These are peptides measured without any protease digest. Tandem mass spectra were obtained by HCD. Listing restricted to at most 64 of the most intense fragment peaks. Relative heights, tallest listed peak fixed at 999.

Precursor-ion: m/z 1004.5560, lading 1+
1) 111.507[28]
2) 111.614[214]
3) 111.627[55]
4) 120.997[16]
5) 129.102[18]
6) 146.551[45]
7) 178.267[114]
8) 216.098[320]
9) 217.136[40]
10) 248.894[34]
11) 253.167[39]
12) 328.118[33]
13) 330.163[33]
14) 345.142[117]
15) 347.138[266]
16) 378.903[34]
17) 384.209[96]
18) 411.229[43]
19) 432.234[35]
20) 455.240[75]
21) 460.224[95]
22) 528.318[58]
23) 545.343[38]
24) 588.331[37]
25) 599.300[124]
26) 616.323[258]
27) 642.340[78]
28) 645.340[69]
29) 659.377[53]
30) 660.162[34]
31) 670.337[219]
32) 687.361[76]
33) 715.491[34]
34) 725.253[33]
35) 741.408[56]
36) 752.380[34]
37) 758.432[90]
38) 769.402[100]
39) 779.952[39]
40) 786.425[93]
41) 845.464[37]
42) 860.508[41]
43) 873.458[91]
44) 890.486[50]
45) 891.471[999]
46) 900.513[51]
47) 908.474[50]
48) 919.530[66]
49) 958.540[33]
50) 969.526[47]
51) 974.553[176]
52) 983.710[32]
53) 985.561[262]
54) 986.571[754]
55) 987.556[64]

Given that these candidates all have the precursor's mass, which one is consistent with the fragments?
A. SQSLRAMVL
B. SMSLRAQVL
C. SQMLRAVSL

C.

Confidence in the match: very high, 99%
Peak annotations: 545.343 (y5+), 216.098 (b2+ +SQ), 347.138 (b3+ +M), 460.224 (b4+ +L), 616.323 (b5+ +R), 687.361 (b6+ +A), 786.425 (b7+ +V), 873.458 (b8+ +S), 528.318 (y5-NH3+), 900.513 (y8-NH3+), 599.300 (b5-NH3+), 670.337 (b6-NH3+), 769.402 (b7-NH3+), 588.331 (a5+), 758.432 (a7+), 845.464 (a8+)